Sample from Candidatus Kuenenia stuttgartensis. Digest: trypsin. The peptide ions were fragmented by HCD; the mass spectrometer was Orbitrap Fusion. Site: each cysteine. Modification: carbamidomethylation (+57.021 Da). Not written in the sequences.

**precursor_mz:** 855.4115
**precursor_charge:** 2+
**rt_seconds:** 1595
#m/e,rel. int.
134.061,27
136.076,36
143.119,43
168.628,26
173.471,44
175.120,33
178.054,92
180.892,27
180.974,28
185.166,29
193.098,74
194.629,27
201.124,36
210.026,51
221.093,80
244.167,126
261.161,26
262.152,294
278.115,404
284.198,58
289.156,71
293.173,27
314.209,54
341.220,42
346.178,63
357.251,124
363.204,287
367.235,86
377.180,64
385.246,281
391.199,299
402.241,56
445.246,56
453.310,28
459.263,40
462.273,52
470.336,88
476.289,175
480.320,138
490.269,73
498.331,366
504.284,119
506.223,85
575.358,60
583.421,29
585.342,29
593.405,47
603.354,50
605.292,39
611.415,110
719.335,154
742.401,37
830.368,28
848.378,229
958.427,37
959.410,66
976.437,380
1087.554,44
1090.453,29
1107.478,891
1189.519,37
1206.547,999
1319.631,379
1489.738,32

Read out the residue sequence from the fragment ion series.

In neutral form, the 2+ precursor at m/z 855.4115 has a mass of 1708.808 Da.

y-ion series, C-terminus onward, starting at 19.018 (water plus a proton):
y1 175.120: +156.102 = R
y2 262.152: +87.032 = S
y3 377.180: +115.028 = D
y4 506.223: +129.043 = E
y5 605.292: +99.069 = V
y6 719.335: +114.043 = N
y7 848.378: +129.043 = E
y8 976.437: +128.059 = Q
y9 1107.478: +131.041 = M
y10 1206.547: +99.069 = V
y11 1319.631: +113.084 = L/I
y13 1489.738: +170.107 = possibly A + V, or G + L/I
The gap from the last y ion to the whole peptide (MH+) is 220.08, which corresponds to possibly G + Y

Start at 1.007 (a proton) and follow the b series from the N-terminus:
b2 221.093: +220.086 = possibly G + Y
b3 278.115: +57.022 = G
b4 391.199: +113.084 = L/I
b5 504.284: +113.085 = L/I
b6 603.354: +99.070 = V

The steps fix <gap 220.086>GLLVMQENVEDSR, where a mass stands for residues that they leave open. Leu and Ile weigh the same, so both are written L.

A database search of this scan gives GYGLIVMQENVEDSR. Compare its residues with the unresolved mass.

220.086 = GY (calculated 220.085)
Total: 1708.809 Da calculated, 1708.808 Da from the precursor.

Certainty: confident, 99%
Labelled peaks: 175.120 [y1+], 262.152 [y2+], 377.180 [y3+], 506.223 [y4+], 605.292 [y5+], 719.335 [y6+], 848.378 [y7+], 976.437 [y8+], 1107.478 [y9+], 1206.547 [y10+], 1319.631 [y11+], 1489.738 [y13+], 221.093 [b2+], 278.115 [b3+], 391.199 [b4+], 504.284 [b5+], 603.354 [b6+], 830.368 [y7-H2O+], 958.427 [y8-H2O+], 959.410 [y8-NH3+], 1090.453 [y9-NH3+], 1189.519 [y10-NH3+], 585.342 [b6-H2O+], 193.098 [a2+], 363.204 [a4+], 476.289 [a5+], 575.358 [a6+], 284.198 [internal GLI], 136.076 [Y immonium]